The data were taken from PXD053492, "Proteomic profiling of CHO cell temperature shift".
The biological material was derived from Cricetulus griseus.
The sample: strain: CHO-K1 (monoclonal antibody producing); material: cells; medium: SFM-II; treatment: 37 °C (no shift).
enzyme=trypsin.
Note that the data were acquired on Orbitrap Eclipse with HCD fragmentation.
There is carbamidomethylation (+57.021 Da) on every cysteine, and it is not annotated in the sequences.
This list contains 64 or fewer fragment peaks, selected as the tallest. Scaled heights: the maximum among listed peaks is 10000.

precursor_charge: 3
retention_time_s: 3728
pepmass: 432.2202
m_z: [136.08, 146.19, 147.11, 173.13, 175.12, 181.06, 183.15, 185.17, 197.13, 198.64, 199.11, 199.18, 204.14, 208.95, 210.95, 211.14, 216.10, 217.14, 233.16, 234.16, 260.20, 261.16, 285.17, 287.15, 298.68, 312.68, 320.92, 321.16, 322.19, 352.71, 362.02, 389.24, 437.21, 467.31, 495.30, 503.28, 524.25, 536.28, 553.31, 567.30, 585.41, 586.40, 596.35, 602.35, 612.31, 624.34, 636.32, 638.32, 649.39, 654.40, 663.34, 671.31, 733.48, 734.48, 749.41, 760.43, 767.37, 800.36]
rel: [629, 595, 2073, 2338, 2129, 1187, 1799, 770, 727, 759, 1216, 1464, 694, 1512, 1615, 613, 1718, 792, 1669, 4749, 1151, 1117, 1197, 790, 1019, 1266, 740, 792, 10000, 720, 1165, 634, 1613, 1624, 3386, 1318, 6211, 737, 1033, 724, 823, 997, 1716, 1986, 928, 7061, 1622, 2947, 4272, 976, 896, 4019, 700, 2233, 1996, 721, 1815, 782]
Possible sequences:
- AGRPLEFSDFR 0.99
Modifications: none
Molecular formula: C58H87N17O17
Mass error: -6.0 ppm
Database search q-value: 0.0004
Observed mass: 1293.639 Da
Stretches of unproven order: G2-R3, P4-L5
Fragment ions: y2 322.19 | b6 624.34 | y4 524.25 | y5 671.31 | b5 495.30 | y1 175.12 | a6 596.35 | a5 467.31 | y3 437.21 | b6^2 312.68 | b3 285.17 | y10^2 612.31 | y6 800.36